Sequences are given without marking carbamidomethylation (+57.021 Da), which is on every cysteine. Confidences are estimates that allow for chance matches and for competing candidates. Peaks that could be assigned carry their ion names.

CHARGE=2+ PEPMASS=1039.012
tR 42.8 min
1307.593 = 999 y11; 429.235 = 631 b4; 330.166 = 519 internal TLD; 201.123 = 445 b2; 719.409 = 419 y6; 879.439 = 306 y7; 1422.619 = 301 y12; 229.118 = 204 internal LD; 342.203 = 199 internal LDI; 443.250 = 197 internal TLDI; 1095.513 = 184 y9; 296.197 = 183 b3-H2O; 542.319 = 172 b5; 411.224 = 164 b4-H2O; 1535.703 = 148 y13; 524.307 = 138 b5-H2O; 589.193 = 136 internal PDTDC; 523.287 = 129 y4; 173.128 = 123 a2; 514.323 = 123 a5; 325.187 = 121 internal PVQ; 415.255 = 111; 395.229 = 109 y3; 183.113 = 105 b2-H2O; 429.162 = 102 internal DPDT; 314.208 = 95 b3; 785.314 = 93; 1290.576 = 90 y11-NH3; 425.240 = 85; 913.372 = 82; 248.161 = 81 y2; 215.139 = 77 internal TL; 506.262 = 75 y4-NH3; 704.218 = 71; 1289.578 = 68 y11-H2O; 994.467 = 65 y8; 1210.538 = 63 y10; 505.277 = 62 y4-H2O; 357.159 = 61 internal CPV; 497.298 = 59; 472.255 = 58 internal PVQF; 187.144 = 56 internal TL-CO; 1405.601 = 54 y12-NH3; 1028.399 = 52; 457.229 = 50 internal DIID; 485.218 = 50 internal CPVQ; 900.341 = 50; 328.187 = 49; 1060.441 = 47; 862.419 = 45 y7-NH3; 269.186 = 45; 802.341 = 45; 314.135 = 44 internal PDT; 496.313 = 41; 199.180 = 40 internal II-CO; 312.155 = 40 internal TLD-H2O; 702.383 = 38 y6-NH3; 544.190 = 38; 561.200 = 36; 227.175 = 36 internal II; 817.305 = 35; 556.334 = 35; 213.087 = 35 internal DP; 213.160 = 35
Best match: VTLDIIDPDTDCPVQFTK
Confidence: firm
Theoretical neutral mass: 2076.0085 Da; From protein: Two component regulator three Y domain protein (Fjoh_0602, A5FMD2); Residues: 2265-2282; Species: Flavobacterium johnsoniae; Precursor neutral mass: 2076.009 Da; Order not fixed by the main ion series: V1-T2, P13-V14, T17-K18

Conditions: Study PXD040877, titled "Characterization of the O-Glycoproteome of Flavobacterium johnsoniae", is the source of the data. Sample: Flavobacterium johnsoniae UW101. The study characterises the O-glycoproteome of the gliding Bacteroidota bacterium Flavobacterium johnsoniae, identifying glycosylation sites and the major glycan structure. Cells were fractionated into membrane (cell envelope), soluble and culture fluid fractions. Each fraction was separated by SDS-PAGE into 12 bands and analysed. Experimental condition: strain: UW101; extract: SDS-PAGE gel bands, trypsin digest. Digestion was done with trypsin. The mass spectrometer used for acquisition was Orbitrap Fusion Lumos.